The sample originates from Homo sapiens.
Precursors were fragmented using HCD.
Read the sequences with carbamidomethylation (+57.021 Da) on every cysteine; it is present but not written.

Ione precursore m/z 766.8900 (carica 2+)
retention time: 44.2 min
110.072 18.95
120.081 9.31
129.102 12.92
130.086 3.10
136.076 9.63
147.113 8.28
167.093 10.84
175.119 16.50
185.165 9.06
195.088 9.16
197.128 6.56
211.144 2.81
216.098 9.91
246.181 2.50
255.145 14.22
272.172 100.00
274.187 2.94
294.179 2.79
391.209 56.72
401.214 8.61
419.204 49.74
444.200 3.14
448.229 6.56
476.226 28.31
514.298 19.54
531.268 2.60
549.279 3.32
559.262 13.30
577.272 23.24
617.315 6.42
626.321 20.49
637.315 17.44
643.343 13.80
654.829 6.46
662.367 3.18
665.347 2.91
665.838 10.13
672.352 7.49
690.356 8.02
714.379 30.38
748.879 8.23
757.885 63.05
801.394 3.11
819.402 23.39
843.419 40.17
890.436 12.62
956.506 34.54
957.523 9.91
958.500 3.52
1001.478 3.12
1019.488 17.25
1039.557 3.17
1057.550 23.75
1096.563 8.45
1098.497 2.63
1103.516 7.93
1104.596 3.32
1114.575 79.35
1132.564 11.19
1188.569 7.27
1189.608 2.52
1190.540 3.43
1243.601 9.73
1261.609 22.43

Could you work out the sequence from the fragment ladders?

Precursor neutral mass is 1531.765 Da (m/z 766.8900, charge state 2+).

For the y series, read from the C-terminus and start from water plus a proton (19.018):
y1 175.119: +156.101 = R
y2 272.172: +97.053 = P
y3 401.214: +129.042 = E
y4 514.298: +113.084 = L/I
y5 643.343: +129.045 = E
y6 714.379: +71.036 = A
y7 843.419: +129.040 = E
y8 956.506: +113.087 = L/I
y9 1057.550: +101.044 = T
y10 1114.575: +57.025 = G
Intact peptide (MH+) less the final y ion: 418.20 = a gap, not read here

In the b series, reading runs from the N-terminus and begins at a proton (1.007):
b? 419.204: +418.197 = a gap, not read here
b? 476.226: +57.022 = G
b? 577.272: +101.046 = T
b? 690.356: +113.084 = L/I
b? 819.402: +129.046 = E
b? 890.436: +71.034 = A
b? 1019.488: +129.052 = E
b? 1132.564: +113.076 = L/I
b? 1261.609: +129.045 = E
What remains between the final b ion and the whole peptide (MH+, less water)? 253.15 = a gap that may be P + R (this step gives no order)

Result: <gap 418.197>GTLEAELEPR, incomplete where a mass is shown. L is written for L/I.

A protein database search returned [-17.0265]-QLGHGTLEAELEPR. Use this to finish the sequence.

[-17.0265]-QLGH accounts for the 418.197 gap (calc. 418.196).
The peptide's calculated mass is 1531.763 Da.

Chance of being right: 99%
Assigned peaks: y1 = 175.119, y2 = 272.172, y3 = 401.214, y4 = 514.298, y5 = 643.343, y6 = 714.379, y7 = 843.419, y8 = 956.506, y9 = 1057.550, y10 = 1114.575, y11^2 = 626.321, y12^2 = 654.829, b4 = 419.204, b5 = 476.226, b6 = 577.272, b7 = 690.356, b8 = 819.402, b9 = 890.436, b10 = 1019.488, b11 = 1132.564, b12 = 1261.609, y2-NH3 = 255.145, y10-H2O = 1096.563, y10-NH3^2 = 549.279, y11-H2O^2 = 617.315, b6-H2O = 559.262, b7-H2O = 672.352, b8-H2O = 801.394, b10-H2O = 1001.478, b12-H2O = 1243.601, a2 = 197.128, a4 = 391.209, a5 = 448.229, precursor-H2O^2 = 757.885, int. GH-CO = 167.093, int. GH = 195.088, imm(H) = 110.072